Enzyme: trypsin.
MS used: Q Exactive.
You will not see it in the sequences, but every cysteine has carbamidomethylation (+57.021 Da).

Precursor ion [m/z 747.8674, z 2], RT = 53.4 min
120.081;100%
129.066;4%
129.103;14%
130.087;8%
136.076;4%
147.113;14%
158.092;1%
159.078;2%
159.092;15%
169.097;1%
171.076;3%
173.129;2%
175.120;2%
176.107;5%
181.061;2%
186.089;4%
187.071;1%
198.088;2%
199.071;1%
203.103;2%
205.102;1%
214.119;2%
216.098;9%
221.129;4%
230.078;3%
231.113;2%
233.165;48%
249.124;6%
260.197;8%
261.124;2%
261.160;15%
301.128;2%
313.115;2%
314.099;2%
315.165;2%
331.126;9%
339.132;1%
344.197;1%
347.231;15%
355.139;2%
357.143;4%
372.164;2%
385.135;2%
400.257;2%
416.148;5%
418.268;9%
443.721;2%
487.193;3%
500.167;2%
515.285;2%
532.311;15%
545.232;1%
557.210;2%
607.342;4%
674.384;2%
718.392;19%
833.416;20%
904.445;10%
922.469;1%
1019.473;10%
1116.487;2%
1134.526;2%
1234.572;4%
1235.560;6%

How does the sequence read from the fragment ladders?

The precursor m/z of 747.8674 at charge 2+ translates to a neutral mass of 1493.720 Da.

Start at 19.018 (water plus a proton) and follow the y series from the C-terminus:
y1 147.113: +128.095 = K
y2 260.197: +113.084 = L/I
y3 347.231: +87.034 = S
y4 418.268: +71.037 = A
y5 532.311: +114.043 = N
y6 718.392: +186.081 = W
y7 833.416: +115.024 = D
y8 904.445: +71.029 = A
y9 1019.473: +115.028 = D
y11 1234.572: +215.099 = a gap that could be N + T, or Q + S
What remains between the final y ion and the whole peptide (MH+)? 260.16 = a gap that could be F + L/I

What the steps support is (260.16 Da)(215.099 Da)DADWNASLK; they leave the rest open. I and L are not distinguished.

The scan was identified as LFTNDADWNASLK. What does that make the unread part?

LF weighs 260.152, for the gap of 260.16.
TN weighs 215.091, for the gap of 215.099.
Whole peptide: calculated 1493.715 Da, measured 1493.720.

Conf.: 0.99
Peak assignments: 120.081 -> immonium F | 129.103 -> y(1)-H2O | 130.087 -> y(1)-NH3 | 147.113 -> y(1) | 158.092 -> internal NA-CO | 159.078 -> internal AS | 159.092 -> immonium W | 186.089 -> internal NA | 187.071 -> internal DA | 198.088 -> internal TN-H2O | 216.098 -> internal TN | 221.129 -> internal FT-CO | 230.078 -> internal ND | 231.113 -> internal FT-H2O | 233.165 -> a(2) | 249.124 -> internal FT | 260.197 -> y(2) | 261.160 -> b(2) | 301.128 -> internal WN | 313.115 -> internal TND-H2O | 331.126 -> internal TND | 344.197 -> b(3)-H2O | 347.231 -> y(3) | 372.164 -> internal WNA | 400.257 -> y(4)-H2O | 418.268 -> y(4) | 443.721 -> y(8)-H2O++ | 487.193 -> internal ADWN | 515.285 -> y(5)-NH3 | 532.311 -> y(5) | 718.392 -> y(6) | 833.416 -> y(7) | 904.445 -> y(8) | 1019.473 -> y(9) | 1116.487 -> y(10)-NH3 | 1234.572 -> y(11)